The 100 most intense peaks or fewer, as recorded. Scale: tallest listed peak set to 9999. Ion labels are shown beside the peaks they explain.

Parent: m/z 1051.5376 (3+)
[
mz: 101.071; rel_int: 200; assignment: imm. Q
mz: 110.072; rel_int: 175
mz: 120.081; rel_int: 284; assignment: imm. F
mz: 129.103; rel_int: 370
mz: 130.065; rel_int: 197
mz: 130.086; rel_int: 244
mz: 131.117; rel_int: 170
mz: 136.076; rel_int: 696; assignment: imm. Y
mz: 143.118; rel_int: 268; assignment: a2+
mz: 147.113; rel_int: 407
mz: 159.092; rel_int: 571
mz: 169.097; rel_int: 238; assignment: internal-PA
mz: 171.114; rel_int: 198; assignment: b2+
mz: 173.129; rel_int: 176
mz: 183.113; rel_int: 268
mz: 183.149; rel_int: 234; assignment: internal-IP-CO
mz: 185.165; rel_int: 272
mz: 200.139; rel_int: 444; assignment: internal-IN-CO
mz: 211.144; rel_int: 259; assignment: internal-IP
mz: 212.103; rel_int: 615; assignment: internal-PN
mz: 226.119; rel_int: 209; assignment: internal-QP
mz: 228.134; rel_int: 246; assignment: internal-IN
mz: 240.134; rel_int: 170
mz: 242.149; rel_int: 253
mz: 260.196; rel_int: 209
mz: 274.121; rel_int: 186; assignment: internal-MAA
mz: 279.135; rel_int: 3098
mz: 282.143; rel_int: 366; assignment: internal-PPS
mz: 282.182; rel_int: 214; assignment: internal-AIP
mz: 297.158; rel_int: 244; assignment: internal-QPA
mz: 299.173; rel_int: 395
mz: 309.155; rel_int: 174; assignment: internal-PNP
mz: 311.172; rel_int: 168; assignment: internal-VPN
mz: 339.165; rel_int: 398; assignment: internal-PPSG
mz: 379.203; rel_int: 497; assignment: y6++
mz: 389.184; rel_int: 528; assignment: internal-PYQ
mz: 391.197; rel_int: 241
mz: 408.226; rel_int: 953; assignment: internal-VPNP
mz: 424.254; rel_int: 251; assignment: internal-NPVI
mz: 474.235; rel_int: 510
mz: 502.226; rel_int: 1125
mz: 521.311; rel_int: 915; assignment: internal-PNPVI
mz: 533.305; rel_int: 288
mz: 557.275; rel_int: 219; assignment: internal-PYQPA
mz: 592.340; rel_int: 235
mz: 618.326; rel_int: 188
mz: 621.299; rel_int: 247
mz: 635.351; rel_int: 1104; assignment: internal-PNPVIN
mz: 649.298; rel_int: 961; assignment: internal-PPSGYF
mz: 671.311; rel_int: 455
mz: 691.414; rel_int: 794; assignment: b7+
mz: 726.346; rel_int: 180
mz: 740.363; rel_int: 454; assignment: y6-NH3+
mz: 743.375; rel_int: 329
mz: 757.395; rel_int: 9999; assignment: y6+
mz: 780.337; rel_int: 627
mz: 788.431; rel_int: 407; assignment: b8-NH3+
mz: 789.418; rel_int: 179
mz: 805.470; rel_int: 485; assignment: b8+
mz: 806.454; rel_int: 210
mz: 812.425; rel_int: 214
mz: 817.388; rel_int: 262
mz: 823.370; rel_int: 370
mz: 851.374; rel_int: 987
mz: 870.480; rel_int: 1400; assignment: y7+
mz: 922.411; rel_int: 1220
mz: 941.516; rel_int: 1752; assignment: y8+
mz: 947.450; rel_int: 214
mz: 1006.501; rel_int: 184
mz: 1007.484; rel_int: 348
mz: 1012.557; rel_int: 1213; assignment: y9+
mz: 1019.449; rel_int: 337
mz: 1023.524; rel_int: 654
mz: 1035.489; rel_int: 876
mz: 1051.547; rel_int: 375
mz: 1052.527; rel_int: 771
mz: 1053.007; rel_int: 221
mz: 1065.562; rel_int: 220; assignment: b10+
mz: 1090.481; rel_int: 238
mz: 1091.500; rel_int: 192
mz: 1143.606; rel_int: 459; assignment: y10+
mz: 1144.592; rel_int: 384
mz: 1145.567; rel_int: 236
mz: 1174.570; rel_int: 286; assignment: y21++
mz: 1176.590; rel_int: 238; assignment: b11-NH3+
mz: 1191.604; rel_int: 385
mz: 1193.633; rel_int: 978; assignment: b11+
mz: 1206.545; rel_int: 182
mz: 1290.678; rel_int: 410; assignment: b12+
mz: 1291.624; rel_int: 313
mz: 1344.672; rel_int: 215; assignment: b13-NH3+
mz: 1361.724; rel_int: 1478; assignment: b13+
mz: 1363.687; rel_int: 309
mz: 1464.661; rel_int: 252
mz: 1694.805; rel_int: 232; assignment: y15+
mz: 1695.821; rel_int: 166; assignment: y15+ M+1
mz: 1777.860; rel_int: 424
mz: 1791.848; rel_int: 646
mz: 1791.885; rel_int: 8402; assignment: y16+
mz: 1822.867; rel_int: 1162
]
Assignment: AVPNPVINPYQPAPPSGYFMAAIPQTQNR[+14.0157]
Probability correct: 0.90
PTMs: methylation on R29 | Elemental formula: C144H218N38O40S | Intensity explained: 63% | Backbone bonds with an ion: 13 of 28 | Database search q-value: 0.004 | Protein's organism: Mus musculus

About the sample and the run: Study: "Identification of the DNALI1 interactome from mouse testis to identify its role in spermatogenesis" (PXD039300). The sample was taken from Mus musculus. The sample: material: testis; genotype: wild type; treatment: anti-DNALI1 immunoprecipitation; extract: anti-DNALI1 immunoprecipitate; method: Orbitrap Fusion HCD DDA. Digestion was done with trypsin. Processing: isotope clusters collapsed and converted to charge 1; other peaks left as measured.